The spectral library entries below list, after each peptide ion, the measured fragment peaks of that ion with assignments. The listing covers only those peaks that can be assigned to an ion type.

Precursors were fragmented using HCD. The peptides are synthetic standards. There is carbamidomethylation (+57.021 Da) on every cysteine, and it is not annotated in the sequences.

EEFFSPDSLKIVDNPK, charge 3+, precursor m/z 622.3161
120.081 36% imm F
213.087 3% internal-PD
231.098 9% a2
235.108 2% internal-FS
241.082 8% b2-H2O
244.166 2% y2
259.093 13% b2
267.149 6% internal-FF-CO
295.144 3% internal-FF
358.209 7% y3
382.176 2% internal-FFS
388.150 16% b3-H2O
406.161 3% b3
487.265 2% y13^3+
507.303 3% y9^2+
535.219 4% b4-H2O
536.288 10% y14^3+
564.817 2% y10^2+
572.304 2% y5
604.343 1% y11-H2O^2+
613.343 55% y11^2+
616.313 1% precursor-H2O^3+
647.855 4% y12-H2O^2+
656.859 100% y12^2+
685.388 3% y6
721.389 3% y13-H2O^2+
730.394 46% y13^2+
803.928 33% y14^2+
813.483 1% y7
Confidence in the match: 0.99

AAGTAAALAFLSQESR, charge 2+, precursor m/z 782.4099
115.087 1% a2
131.082 1% internal-GT-CO
143.082 4% b2
159.076 1% internal-GT
175.119 4% y1
200.103 3% b3
212.103 4% internal-AGT-H2O
214.119 2% internal-AAA
230.114 2% internal-AGT
262.151 10% y2
273.156 3% a4
283.140 10% b4-H2O
301.151 15% b4
315.166 1% internal-TAAA
327.202 2% internal-AAAL
344.193 5% a5
354.177 24% b5-H2O
372.188 20% b5
391.194 10% y3
415.230 6% a6
425.214 29% b6-H2O
443.225 22% b6
469.240 5% y8^2+
486.267 5% a7
496.252 26% b7-H2O
514.262 28% b7
519.252 17% y4
588.272 2% y5-H2O
589.261 1% y5-NH3
599.352 6% a8
606.284 57% y5
609.336 26% b8-H2O
627.346 29% b8
670.388 2% a9
680.372 16% b9-H2O
698.383 21% b9
702.366 1% y14-H2O^2+
719.368 36% y6
773.405 17% precursor-H2O^2+
827.442 7% b10-H2O
845.452 11% b10
848.426 1% y7-H2O
866.437 80% y7
919.464 1% y8-H2O
920.448 1% y8-NH3
937.474 100% y8
940.526 5% b11-H2O
958.536 8% b11
1027.560 2% b12-H2O
1045.566 2% b12
1050.558 64% y9
1121.595 53% y10
1155.616 1% b13-H2O
1192.632 42% y11
1263.670 20% y12
1302.666 1% b14
1421.735 2% y14
Confidence in the match: 0.99

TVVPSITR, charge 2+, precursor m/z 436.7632
173.128 35% a2
201.123 73% b2
287.171 21% y5^2+
300.191 24% b3
327.701 1% y6-H2O^2+
336.705 22% y6^2+
389.251 1% y3
476.282 3% y4
573.335 100% y5
672.403 45% y6
Confidence in the match: 0.98

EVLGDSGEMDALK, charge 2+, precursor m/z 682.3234
147.113 8% y1
171.113 1% internal-LG
201.123 21% a2
211.107 6% b2-H2O
229.118 38% b2
260.196 4% y2
286.139 11% internal-LGD
324.191 16% b3-H2O
331.233 4% y3
342.202 12% b3
373.172 2% internal-LGDS
381.213 5% b4-H2O
399.222 3% b4
446.260 5% y4
496.240 8% b5-H2O
502.721 2% y10-H2O^2+
511.727 3% y10^2+
514.251 5% b5
559.263 11% y11-H2O^2+
568.268 100% y11^2+
577.300 7% y5
583.272 8% b6-H2O
601.284 3% b6
617.801 3% y12^2+
673.319 15% precursor-H2O^2+
706.344 4% y6
763.366 20% y7
769.333 3% b8-H2O
787.345 1% b8
850.397 29% y8
965.423 16% y9
1004.434 2% y10-H2O
1022.445 62% y10
1033.407 1% b10
1086.442 2% b11-H2O
1104.458 1% b11
1135.529 38% y11
1199.526 1% b12-H2O
1217.530 2% b12
Confidence in the match: 0.99